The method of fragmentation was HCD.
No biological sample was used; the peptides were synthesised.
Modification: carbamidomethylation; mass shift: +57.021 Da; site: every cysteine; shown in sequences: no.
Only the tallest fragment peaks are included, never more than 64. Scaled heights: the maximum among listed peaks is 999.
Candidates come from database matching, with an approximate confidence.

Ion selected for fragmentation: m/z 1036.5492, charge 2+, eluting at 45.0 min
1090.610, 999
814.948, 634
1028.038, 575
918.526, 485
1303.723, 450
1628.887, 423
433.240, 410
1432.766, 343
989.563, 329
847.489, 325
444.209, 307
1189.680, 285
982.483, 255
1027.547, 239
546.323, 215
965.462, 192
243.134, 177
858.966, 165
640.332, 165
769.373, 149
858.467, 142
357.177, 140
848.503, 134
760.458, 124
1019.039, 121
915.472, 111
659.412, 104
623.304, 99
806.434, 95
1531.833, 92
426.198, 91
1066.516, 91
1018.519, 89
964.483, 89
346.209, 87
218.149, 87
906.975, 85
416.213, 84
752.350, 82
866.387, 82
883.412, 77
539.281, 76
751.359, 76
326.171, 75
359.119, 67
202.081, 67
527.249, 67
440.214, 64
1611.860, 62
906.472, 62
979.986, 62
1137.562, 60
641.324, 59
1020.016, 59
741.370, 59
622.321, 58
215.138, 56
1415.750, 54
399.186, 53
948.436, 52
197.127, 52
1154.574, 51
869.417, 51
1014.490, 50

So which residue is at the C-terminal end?
Lysine (K).

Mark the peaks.
218.149 is y2, 346.209 is y3, 433.240 is y4, 546.323 is y5, 659.412 is y6, 760.458 is y7, 847.489 is y8, 918.526 is y9, 989.563 is y10, 1090.610 is y11, 1189.680 is y12, 1303.723 is y13, 1432.766 is y14, 1531.833 is y15, 1628.887 is y16, 814.948 is y16++, 858.467 is y17++, 243.134 is b2, 357.177 is b3, 444.209 is b4, 640.332 is b6, 769.373 is b7, 883.412 is b8, 982.483 is b9, 1154.574 is b11, 416.213 is y4-NH3, 1415.750 is y14-NH3, 1611.860 is y16-NH3, 806.434 is y16-NH3++, 906.472 is y18-H2O++, 906.975 is y18-NH3++, 426.198 is b4-H2O, 622.321 is b6-H2O, 623.304 is b6-NH3, 751.359 is b7-H2O, 752.350 is b7-NH3, 866.387 is b8-NH3, 965.462 is b9-NH3, 215.138 is a2, 1027.547 is parent-H2O++, 1028.038 is parent-NH3++, 197.127 is internal-PV, 202.081 is internal-NS, 326.171 is internal-PVE, 440.214 is internal-PVEN, 539.281 is internal-PVENV, 858.966 is y17++ isotope

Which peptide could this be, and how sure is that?
LENSPVENVTAASTLLSQAK
Match confidence: very strong